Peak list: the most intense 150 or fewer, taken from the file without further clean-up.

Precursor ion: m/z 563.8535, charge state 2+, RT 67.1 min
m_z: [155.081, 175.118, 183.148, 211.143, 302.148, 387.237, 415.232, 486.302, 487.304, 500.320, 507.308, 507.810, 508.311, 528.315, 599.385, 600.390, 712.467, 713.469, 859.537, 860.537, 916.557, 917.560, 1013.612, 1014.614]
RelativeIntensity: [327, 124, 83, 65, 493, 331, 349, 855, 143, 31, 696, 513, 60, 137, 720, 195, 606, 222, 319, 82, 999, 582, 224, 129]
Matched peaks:
  175.118 y1 +R
  486.302 y4 +PTI
  599.385 y5 +L
  712.467 y6 +I
  859.537 y7 +F
  916.557 y8 +G
  1013.612 y9 +P
  507.308 y9²⁺
  211.143 b2 +IP
  415.232 b4 +GF
  528.315 b5 +I
  183.148 a2
  387.237 a4
  500.320 a5
  155.081 int PG
  302.148 int PGF
  487.304 y4+i
  507.810 y9²⁺+i
  508.311 y9²⁺+2i
  600.390 y5+i
  713.469 y6+i
  860.537 y7+i
  917.560 y8+i
  1014.614 y9+i
Candidate: IPGFILPTIR
Confidence: 99%
Other candidates: none found
Modified residues: none | Molecular formula: C55H91N13O12 | Calculated mass: 1125.6910 Da | Cleavages seen: 7 of 9 | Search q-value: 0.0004 | Observed mass: 1125.692 Da

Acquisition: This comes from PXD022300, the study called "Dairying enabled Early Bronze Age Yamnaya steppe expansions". Ancient dental calculus from individuals of the western Eurasian steppe, from the Eneolithic to the Late Bronze Age, was analysed by shotgun palaeoproteomics. The aim was to detect dietary milk proteins and their animal source, and to test whether dairying began at the start of the Early Bronze Age. Each run is one individual's calculus extract. The sample: organism: Homo sapiens; material: dental calculus (ancient). Enzymatic digestion was performed using trypsin. The peptides were measured on Q Exactive HF.